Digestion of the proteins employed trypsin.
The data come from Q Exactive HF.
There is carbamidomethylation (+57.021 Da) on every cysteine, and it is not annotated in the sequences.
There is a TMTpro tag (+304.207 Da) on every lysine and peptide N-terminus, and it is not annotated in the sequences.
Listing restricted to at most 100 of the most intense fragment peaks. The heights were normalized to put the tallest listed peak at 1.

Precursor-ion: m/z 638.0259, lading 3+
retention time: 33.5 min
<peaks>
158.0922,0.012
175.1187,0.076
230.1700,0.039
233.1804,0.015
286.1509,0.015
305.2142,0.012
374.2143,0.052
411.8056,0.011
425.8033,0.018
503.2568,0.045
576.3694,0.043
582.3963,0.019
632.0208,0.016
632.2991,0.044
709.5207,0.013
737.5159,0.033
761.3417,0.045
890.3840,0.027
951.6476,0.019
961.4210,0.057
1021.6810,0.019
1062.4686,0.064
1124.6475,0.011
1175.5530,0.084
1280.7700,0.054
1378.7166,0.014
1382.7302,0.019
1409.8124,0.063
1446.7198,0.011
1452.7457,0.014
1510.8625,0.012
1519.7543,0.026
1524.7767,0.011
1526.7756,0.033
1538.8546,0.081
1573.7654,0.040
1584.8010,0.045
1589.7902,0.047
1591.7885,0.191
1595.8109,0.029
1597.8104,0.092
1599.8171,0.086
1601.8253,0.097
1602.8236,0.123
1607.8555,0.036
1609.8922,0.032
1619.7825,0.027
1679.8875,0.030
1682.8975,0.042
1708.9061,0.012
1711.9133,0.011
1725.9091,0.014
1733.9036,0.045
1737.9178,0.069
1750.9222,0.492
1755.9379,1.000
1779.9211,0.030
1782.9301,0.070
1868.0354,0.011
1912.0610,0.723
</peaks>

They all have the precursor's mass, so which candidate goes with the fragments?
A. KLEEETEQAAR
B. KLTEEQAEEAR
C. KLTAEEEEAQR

Final answer: C, KLTAEEEEAQR.

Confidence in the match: near certain
Fragment matches:
mz,ion
158.09,y1-NH3
175.12,y1
286.15,y2-NH3
305.21,cleaved tag
374.21,y3
425.80,b2^2+
503.26,y4
576.37,b5^2+
632.02,precursor-H2O^3+
632.30,y5
709.52,a1
737.52,b1
761.34,y6
890.38,y7
951.65,b3
961.42,y8
1062.47,y9
1175.55,y10
1280.77,b6
1409.81,b7
1510.86,a8
1538.85,b8
1609.89,b9
1912.06,precursor